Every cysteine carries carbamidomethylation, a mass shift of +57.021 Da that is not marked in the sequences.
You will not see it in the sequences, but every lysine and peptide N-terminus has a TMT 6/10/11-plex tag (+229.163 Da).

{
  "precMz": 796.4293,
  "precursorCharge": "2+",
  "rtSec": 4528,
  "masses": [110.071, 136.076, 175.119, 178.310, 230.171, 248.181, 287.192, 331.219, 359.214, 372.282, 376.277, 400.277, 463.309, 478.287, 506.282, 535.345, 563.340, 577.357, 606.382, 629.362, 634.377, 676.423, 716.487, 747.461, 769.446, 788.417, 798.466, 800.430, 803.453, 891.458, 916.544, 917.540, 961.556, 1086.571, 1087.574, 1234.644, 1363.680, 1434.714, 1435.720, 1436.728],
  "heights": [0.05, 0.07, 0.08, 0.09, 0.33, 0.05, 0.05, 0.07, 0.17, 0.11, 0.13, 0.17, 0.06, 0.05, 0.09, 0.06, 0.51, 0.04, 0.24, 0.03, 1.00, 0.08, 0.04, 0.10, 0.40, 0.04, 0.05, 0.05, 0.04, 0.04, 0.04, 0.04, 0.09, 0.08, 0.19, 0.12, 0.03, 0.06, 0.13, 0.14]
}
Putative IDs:
- EFPVTLVCAGNR	very likely, 90%
Molecular formula: C67[13C]4H115N18[15N]O20S | Explained intensity: 19% | Cleavages seen: 5 of 11 | Residues whose order the peaks leave open: P3-T5, V7-N11
Peak identities:
175.119: y1+
1086.571: y10+
359.214: b1+
506.282: b2+
803.453: b5+
916.544: b6+
331.219: a1+
478.287: a2+
230.171: cleaved tag
917.540: b6+ isotope

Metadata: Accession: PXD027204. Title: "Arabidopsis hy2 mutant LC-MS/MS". Sample: Arabidopsis thaliana. Conditions of this sample: strain: Col-4; material: seedlings; genotype: wild type; medium: half-strength Murashige and Skoog, 1% sucrose, agar; fraction: 5. The digestion used trypsin. Instrument and fragmentation method: Orbitrap Fusion Lumos, HCD.